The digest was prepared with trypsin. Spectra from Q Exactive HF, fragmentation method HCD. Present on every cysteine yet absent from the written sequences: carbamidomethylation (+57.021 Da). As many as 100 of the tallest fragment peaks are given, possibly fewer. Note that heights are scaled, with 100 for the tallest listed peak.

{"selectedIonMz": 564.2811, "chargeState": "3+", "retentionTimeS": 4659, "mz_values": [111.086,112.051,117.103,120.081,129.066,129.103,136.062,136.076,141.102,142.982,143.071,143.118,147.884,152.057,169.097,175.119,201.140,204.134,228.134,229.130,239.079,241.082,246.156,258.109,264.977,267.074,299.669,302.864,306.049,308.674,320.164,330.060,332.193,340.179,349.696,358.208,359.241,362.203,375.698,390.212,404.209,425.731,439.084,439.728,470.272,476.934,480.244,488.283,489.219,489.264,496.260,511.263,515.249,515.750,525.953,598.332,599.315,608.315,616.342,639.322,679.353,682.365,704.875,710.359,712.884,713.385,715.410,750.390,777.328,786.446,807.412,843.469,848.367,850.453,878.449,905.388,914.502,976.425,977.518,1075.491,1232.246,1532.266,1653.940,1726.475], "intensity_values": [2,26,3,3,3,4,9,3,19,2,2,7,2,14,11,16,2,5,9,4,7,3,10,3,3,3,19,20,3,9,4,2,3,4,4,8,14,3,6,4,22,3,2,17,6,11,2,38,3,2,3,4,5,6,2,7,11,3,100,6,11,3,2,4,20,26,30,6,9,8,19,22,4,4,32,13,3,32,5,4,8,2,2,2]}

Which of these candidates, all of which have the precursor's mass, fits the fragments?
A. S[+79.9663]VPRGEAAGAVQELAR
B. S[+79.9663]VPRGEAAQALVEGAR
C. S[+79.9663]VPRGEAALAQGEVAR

The peptide is S[+79.9663]VPRGEAAGAVQELAR (A). Matched b and y ions stand at 18 for A, 11 for B and 8 for C.

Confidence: 0.99
Assigned peaks:
int AG 129.07
b(2)-H3PO4+ 169.10
y(1)+ 175.12
int VQ 228.13
y(2)-NH3+ 229.13
a(2)+ 239.08
y(2)+ 246.16
int QE 258.11
b(2)+ 267.07
y(5)-H2O++ 299.67
y(5)++ 308.67
b(7)-H3PO4++ 340.18
y(6)-NH3++ 349.70
y(6)++ 358.21
y(3)+ 359.24
b(8)-H3PO4++ 375.70
b(9)-H3PO4++ 404.21
b(10)-H3PO4++ 439.73
y(4)-H2O+ 470.27
y(4)+ 488.28
b(11)-H3PO4++ 489.26
int PRGEA 511.26
y(5)-H2O+ 598.33
y(5)-NH3+ 599.32
b(6)-H3PO4+ 608.32
y(5)+ 616.34
b(7)-H3PO4+ 679.35
y(14)++ 712.88
y(14)++ M+1 713.39
y(6)+ 715.41
b(8)-H3PO4+ 750.39
b(7)+ 777.33
y(7)+ 786.45
b(9)-H3PO4+ 807.41
y(8)+ 843.47
b(8)+ 848.37
b(10)-H3PO4+ 878.45
b(9)+ 905.39
y(9)+ 914.50
b(10)+ 976.43
b(11)-H3PO4+ 977.52
b(11)+ 1075.49